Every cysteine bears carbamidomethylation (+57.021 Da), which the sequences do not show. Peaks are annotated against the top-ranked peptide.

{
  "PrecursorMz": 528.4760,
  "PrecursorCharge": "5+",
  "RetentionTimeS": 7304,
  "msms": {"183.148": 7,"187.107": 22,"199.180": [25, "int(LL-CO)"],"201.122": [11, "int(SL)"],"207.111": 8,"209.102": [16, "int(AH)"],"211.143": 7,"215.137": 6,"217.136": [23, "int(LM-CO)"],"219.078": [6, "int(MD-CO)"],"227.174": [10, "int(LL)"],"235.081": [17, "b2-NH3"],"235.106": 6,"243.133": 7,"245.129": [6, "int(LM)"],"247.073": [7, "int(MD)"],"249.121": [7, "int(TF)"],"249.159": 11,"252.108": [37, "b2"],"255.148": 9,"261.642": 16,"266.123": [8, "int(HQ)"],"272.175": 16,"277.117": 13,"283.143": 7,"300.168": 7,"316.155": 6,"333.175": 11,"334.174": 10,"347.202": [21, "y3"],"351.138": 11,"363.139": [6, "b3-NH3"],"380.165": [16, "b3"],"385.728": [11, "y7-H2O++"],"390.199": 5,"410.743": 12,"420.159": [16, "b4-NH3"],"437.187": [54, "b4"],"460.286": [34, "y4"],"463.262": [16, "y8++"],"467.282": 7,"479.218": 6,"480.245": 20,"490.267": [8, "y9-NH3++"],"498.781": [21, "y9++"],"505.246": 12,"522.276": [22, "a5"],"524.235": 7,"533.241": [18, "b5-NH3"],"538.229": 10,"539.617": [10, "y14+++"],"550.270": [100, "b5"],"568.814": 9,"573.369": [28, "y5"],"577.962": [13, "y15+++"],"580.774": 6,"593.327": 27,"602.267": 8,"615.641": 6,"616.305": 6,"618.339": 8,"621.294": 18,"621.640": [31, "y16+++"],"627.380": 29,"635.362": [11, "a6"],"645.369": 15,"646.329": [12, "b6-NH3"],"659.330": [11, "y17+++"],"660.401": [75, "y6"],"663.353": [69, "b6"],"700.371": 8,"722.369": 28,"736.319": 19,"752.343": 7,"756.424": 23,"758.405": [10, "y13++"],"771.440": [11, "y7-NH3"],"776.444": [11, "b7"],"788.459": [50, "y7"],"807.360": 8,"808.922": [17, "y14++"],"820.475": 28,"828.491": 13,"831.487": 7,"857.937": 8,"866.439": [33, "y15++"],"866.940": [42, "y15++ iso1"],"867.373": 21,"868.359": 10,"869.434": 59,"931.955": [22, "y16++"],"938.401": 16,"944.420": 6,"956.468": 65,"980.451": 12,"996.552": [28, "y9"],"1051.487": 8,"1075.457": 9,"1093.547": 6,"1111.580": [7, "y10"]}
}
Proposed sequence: NHQGLLLMDTTFRDAHQSLLATR - confident
Modified residues: none
Precursor error: -0.4 ppm
Observed mass: 2637.344 Da
Residues the ladder does not order: N1-H2, T11-R13, A21-R23
Looks chimeric with: VSFELFADK, 2+, precursor 528.27. Ions: b2 187.107, y3 333.175, b3 334.174, y4 480.245, y5 593.327, y6 722.369, y7 869.434, y8 956.468

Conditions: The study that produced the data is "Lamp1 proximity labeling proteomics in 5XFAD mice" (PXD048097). Sampled organism(s): Mus musculus. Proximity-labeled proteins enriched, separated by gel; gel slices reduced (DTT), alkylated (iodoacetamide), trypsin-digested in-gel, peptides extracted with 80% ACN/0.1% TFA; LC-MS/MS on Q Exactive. Conditions of this sample: treatment: proximity labeling with Lamp1 bait. Enzymatic digestion was performed using trypsin. Spectra were recorded on Q Exactive using HCD fragmentation.